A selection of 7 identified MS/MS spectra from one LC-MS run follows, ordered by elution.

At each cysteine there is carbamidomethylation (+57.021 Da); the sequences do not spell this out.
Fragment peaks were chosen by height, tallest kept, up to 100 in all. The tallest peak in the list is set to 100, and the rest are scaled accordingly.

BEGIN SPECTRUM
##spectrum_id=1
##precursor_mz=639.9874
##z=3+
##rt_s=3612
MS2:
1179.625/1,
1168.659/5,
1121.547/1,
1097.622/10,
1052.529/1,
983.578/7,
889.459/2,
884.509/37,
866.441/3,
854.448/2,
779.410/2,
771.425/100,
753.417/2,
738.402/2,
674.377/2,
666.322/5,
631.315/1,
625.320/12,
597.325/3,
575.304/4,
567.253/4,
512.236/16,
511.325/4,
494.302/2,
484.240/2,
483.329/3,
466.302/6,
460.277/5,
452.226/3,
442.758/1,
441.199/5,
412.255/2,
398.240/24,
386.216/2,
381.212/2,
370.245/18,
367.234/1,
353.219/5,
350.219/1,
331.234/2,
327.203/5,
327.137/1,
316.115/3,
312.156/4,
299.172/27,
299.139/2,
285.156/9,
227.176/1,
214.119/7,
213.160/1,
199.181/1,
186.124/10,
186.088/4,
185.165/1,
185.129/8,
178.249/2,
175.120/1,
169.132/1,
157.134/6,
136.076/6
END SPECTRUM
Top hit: LVHVDGPGGGYSLVDYNR (90%)
PTMs: none
Elemental formula: C85H128N24O27
Precursor error: +1.2 ppm
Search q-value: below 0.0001
Measured neutral mass: 1916.940 Da
Order not fixed by the main ion series: L1-V2, V4-G10, Y16-N17
Fragment annotation:
136.076  Y immonium
175.120  y(1)
185.165  a(2)
213.160  b(2)
350.219  b(3)
452.226  y(3)
567.253  y(4)
666.322  y(5)
779.410  y(6)
866.441  y(7)
889.459  b(10)
1052.529  b(11)
1121.547  b(12)-H2O

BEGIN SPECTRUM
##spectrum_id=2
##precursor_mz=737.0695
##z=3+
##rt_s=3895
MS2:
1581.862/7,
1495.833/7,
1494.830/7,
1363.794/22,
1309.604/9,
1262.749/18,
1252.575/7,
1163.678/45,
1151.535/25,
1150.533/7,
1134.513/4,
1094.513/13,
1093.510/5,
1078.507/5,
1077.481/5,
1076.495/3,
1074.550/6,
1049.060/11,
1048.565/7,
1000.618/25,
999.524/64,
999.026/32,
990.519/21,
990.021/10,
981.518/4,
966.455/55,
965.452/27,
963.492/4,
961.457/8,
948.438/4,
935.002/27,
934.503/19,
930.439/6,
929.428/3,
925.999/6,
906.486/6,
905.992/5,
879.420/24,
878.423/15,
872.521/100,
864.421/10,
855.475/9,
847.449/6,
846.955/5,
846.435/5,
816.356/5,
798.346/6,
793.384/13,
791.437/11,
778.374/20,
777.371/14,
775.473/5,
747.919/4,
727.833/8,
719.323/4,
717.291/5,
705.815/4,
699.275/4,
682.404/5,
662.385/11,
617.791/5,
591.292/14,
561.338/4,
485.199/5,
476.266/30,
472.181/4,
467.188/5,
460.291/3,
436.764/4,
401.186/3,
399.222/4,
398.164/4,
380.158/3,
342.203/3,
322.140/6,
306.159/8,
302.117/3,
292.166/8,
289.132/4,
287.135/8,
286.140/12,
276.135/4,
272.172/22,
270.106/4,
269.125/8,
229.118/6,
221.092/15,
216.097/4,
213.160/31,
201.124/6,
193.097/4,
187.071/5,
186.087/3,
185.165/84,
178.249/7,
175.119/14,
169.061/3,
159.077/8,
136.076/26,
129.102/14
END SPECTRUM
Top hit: IVEGTQSMTVYKPITTLATR (99%)
PTMs: none
Elemental formula: C97H165N25O31S
Precursor error: +1.9 ppm
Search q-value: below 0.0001
Measured neutral mass: 2208.187 Da
Order not fixed by the main ion series: L17-T19
Fragment annotation:
136.076  Y immonium
159.077  internal GT
169.061  internal EG-H2O
175.119  y(1)
185.165  a(2)
187.071  internal EG
201.124  internal TV
213.160  b(2)
216.097  internal QS
229.118  internal VE
269.125  internal GTQ-H2O
286.140  internal VEG
287.135  internal GTQ
292.166  internal YK
342.203  b(3)
399.222  b(4)
436.764  y(8)++
460.291  y(4)
561.338  y(5)
662.385  y(6)
682.404  y(12)++
747.919  y(13)++
775.473  y(7)
791.437  y(14)++
846.955  y(15)-NH3++
847.449  y(15)-NH3++ isotope
855.475  y(15)++
872.521  y(8)
905.992  y(16)++
906.486  y(16)++ isotope
925.999  y(17)-NH3++
934.503  y(17)++
935.002  y(17)++ isotope
990.021  y(18)-H2O++
990.519  y(18)-NH3++
999.026  y(18)++
999.524  y(18)++ isotope
1000.618  y(9)
1048.565  y(19)++
1049.060  y(19)++ isotope
1163.678  y(10)
1262.749  y(11)
1363.794  y(12)
1494.830  y(13)
1495.833  y(13) isotope
1581.862  y(14)
Looks chimeric with: YGTGQSTWDGIMR (2+, m/z 736.34): b(2) 221.092, y(2) 306.159, b(3) 322.140, y(4) 476.266, y(5) 591.292, y(6) 777.371, y(7) 878.423, y(8) 965.452, y(9) 1093.510, y(10) 1150.533

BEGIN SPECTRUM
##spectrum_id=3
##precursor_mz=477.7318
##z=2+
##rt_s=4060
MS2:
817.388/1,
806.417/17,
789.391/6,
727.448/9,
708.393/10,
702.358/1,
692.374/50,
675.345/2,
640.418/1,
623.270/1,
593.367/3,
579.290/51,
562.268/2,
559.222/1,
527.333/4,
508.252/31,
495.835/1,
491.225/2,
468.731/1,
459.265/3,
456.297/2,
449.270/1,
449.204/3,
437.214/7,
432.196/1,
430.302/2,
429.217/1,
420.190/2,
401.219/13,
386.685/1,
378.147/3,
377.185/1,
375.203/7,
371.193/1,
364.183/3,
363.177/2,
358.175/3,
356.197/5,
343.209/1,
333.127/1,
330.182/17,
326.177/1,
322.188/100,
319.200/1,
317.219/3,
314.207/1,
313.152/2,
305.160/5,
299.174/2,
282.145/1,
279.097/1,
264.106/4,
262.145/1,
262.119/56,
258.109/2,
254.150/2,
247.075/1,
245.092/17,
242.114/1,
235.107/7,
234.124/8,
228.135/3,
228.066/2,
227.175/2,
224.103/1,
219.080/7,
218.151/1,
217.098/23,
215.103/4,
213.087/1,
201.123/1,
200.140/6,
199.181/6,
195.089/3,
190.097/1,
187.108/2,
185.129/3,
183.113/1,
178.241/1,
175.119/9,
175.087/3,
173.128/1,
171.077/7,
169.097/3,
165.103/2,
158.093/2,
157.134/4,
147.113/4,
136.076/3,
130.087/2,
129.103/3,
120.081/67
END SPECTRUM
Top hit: DMDYLGIK (90%)
PTMs: none
Elemental formula: C42H67N9O14S
Precursor error: -3.9 ppm
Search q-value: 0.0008
Measured neutral mass: 953.449 Da
Order not fixed by the main ion series: D1-M2, G6-I7
Fragment annotation:
129.103  y(1)-H2O
130.087  y(1)-NH3
136.076  Y immonium
147.113  y(1)
219.080  a(2)
247.075  b(2)
317.219  y(3)
430.302  y(4)
468.731  precursor-H2O++
593.367  y(5)
708.393  y(6)
Looks chimeric with: FNLAADFR (2+, m/z 477.24): y(1) 175.119, b(2) 262.119, y(2) 322.188, b(3) 375.203, y(3) 437.214, y(4) 508.252, y(5) 579.290, y(6) 692.374, y(7) 806.417

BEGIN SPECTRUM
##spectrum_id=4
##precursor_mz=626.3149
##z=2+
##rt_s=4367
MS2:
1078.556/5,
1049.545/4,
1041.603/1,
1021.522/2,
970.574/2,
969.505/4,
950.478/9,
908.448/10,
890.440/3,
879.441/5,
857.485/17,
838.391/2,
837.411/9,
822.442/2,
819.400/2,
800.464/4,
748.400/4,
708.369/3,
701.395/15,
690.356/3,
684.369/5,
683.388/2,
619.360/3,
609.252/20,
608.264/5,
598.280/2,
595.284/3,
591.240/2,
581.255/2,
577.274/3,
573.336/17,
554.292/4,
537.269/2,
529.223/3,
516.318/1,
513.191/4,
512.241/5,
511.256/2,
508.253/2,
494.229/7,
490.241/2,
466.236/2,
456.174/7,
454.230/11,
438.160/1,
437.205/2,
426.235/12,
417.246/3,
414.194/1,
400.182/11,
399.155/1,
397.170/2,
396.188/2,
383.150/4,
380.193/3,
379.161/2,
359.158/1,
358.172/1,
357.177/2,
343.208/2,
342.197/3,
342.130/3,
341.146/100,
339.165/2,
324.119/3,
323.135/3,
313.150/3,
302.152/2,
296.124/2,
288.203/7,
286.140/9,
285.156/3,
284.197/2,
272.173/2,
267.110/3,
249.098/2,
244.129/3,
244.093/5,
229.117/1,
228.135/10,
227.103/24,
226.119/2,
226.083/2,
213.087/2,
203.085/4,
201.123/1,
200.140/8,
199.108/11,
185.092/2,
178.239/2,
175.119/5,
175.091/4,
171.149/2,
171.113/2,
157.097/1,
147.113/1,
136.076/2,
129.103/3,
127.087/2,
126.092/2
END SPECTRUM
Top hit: AMVAMEYLAPR (90%)
PTMs: none
Elemental formula: C55H90N14O15S2
Precursor error: +0.1 ppm
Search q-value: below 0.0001
Measured neutral mass: 1250.615 Da
Order not fixed by the main ion series: A1-M2, Y7-L8
Fragment annotation:
136.076  Y immonium
175.091  a(2)
175.119  y(1)
203.085  b(2)
272.173  y(2)
302.152  b(3)
343.208  y(3)
619.360  y(5)
748.400  y(6)
879.441  y(7)
950.478  y(8)
1049.545  y(9)
Looks chimeric with: EHIQSLEALGVQGVEIR (3+, m/z 626.67): b(2) 267.110, y(2) 288.203, b(3) 380.193, y(3) 417.246, b(4) 508.253, y(4) 516.318, y(5) 573.336, b(5) 595.284, y(6) 701.395, b(6) 708.369, y(7) 800.464, b(7) 837.411, y(8) 857.485, b(8) 908.448, y(9) 970.574, y(10) 1041.603, b(10) 1078.556

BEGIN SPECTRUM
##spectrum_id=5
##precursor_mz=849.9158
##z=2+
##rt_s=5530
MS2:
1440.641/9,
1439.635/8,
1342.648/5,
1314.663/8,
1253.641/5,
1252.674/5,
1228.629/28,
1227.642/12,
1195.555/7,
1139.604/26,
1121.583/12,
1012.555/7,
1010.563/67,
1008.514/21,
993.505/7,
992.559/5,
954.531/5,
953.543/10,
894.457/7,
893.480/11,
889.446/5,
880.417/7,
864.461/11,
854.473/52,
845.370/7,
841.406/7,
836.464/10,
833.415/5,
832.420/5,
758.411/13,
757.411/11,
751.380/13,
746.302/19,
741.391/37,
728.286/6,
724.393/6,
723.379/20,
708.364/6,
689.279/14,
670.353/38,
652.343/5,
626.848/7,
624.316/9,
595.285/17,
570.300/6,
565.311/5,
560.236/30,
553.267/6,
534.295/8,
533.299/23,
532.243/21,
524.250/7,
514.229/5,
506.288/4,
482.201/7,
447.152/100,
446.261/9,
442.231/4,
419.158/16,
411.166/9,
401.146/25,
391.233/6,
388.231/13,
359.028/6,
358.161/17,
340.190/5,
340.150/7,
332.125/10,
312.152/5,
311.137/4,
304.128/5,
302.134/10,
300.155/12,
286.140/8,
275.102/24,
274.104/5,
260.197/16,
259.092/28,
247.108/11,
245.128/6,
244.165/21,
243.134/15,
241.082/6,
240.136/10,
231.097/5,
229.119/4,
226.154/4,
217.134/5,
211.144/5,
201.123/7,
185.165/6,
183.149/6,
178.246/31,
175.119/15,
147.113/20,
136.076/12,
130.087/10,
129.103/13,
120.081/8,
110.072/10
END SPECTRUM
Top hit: (-17.03)-QYGDLEGVLAHSGEIK (90%)
PTMs: cyclisation to pyroglutamate on the N-terminus
Elemental formula: C75H115N19O26
Precursor error: -5.3 ppm
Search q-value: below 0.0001
Measured neutral mass: 1697.817 Da
Order not fixed by the main ion series: Q1-Y2, G13-E14
Fragment annotation:
110.072  H immonium
129.103  y(1)-H2O
130.087  y(1)-NH3
136.076  Y immonium
147.113  y(1)
201.123  internal DL-CO
229.119  internal DL
243.134  internal LE
247.108  a(2)
260.197  y(2)
274.104  internal SGE
275.102  b(2)
286.140  internal GDL
300.155  internal LEG
304.128  a(3)
332.125  b(3)
340.150  internal DLE-H2O
358.161  internal DLE
419.158  a(4)
446.261  y(4)
447.152  b(4)
532.243  a(5)
533.299  y(5)
560.236  b(5)
570.300  y(11)++
626.848  y(12)++
652.343  y(6)-H2O
670.353  y(6)
689.279  b(6)
723.379  y(7)-H2O
728.286  b(7)-H2O
741.391  y(7)
746.302  b(7)
836.464  y(8)-H2O
841.406  precursor-NH3++
845.370  b(8)
854.473  y(8)
953.543  y(9)
992.559  y(10)-H2O
1010.563  y(10)
1139.604  y(11)
1439.635  b(14)
1440.641  b(14) isotope

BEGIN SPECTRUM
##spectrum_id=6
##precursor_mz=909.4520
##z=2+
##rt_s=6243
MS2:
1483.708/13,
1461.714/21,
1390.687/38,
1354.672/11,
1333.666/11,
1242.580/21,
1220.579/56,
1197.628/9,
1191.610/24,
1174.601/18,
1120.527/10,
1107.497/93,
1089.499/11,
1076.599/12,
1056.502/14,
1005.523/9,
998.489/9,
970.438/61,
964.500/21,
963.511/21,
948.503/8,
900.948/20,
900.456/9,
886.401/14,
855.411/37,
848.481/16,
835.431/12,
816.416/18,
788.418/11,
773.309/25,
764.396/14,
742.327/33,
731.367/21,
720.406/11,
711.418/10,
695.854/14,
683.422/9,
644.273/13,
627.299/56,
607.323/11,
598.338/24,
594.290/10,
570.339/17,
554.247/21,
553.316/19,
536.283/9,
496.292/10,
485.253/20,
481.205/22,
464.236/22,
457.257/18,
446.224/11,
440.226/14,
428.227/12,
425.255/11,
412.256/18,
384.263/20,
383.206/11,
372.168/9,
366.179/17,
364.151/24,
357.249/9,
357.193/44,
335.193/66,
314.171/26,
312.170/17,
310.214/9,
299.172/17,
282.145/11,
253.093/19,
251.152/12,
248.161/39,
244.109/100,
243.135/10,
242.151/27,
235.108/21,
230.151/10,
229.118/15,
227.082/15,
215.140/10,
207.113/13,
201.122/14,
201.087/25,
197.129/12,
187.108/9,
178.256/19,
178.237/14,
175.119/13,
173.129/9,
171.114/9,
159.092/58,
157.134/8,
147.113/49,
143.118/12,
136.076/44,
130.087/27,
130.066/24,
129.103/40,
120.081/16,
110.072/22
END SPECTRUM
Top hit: WGLAGLLHDIDYESTK (90%)
PTMs: none
Elemental formula: C83H124N20O26
Precursor error: -5.6 ppm
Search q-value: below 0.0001
Measured neutral mass: 1816.889 Da
Order not fixed by the main ion series: none
Fragment annotation:
110.072  H immonium
129.103  y(1)-H2O
130.087  y(1)-NH3
136.076  Y immonium
143.118  internal GL-CO
147.113  y(1)
159.092  W immonium
171.114  internal GL
201.122  internal DI-CO
229.118  internal DI
230.151  y(2)-H2O
242.151  internal GLA
244.109  b(2)
248.161  y(2)
251.152  internal LH
253.093  internal HD
299.172  internal GLAG
335.193  y(3)
357.193  b(3)
366.179  internal LHD
428.227  b(4)
446.224  y(4)-H2O
457.257  a(5)
464.236  y(4)
481.205  internal HDID
485.253  b(5)
554.247  y(9)++
570.339  a(6)
598.338  b(6)
627.299  y(5)
683.422  a(7)
695.854  y(12)++
711.418  b(7)
731.367  y(13)++
742.327  y(6)
816.416  y(15)++
848.481  b(8)
855.411  y(7)
900.456  precursor-H2O++
900.948  precursor-NH3++
963.511  b(9)
970.438  y(8)
1076.599  b(10)
1089.499  y(9)-H2O
1107.497  y(9)
1191.610  b(11)
1220.579  y(10)
1333.666  y(11)
1354.672  b(12)
1390.687  y(12)
1461.714  y(13)
1483.708  b(13)

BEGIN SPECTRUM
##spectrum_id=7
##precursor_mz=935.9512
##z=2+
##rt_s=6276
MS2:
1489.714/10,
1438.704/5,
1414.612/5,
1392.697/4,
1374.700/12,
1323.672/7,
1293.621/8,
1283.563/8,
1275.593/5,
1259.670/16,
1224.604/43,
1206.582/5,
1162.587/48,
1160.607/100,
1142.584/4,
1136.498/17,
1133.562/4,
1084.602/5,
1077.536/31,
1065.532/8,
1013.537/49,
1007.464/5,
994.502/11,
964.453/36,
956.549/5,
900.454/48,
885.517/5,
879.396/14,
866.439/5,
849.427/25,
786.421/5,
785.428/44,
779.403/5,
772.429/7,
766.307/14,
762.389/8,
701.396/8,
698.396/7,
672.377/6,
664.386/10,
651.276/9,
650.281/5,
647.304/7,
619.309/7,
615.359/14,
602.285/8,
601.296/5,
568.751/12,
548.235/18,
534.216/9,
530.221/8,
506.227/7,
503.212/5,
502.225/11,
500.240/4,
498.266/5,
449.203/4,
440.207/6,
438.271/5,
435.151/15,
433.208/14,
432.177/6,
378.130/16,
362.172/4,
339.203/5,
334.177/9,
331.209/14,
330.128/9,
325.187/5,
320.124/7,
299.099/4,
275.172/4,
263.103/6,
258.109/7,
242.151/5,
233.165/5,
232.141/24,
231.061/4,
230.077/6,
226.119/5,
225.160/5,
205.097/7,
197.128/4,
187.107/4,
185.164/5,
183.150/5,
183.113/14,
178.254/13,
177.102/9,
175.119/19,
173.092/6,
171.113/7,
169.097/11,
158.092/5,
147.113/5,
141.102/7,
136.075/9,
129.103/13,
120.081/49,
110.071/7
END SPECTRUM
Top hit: LGFDDVFLDSM(+15.99)GNIVGR (99%)
PTMs: oxidation on M11
Elemental formula: C82H127N21O27S
Precursor error: -2.8 ppm
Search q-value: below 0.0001
Measured neutral mass: 1869.888 Da
Order not fixed by the main ion series: L1-G2, F3-D4, G12-I14
Fragment annotation:
120.081  F immonium
158.092  y(1)-NH3
171.113  b(2)
175.119  y(1)
232.141  y(2)
320.124  internal GFD
330.128  internal DDV
331.209  y(3)
362.172  internal DVF
378.130  internal FDD
433.208  b(4)
435.151  internal GFDD
530.221  b(5)-H2O
548.235  b(5)
615.359  y(6)
619.309  a(6)
647.304  b(6)
698.396  y(7)-CH4SO
762.389  y(7)
785.428  y(8)-CH4SO
849.427  y(8)
900.454  y(9)-CH4SO
964.453  y(9)
1013.537  y(10)-CH4SO
1077.536  y(10)
1160.607  y(11)-CH4SO
1224.604  y(11)
1259.670  y(12)-CH4SO
1323.672  y(12)
1374.700  y(13)-CH4SO
1438.704  y(13)
Looks chimeric with: HADNNVDIQEFMVMPAGASDFASALR (3+, m/z 936.11): b(7) 766.307, y(7) 779.403, y(8) 866.439, b(8) 879.396, y(10) 994.502, y(11) 1065.532, b(10) 1136.498, y(12) 1162.587, b(11) 1283.563, y(13) 1293.621, y(14) 1392.697, b(12) 1414.612

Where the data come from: The sample originates from Moorella thermoacetica ATCC 39073. Recorded for this sample: strain: ATCC 39073. Digested with trypsin. Instrument used: Orbitrap Fusion Lumos. Fragmentation used: HCD.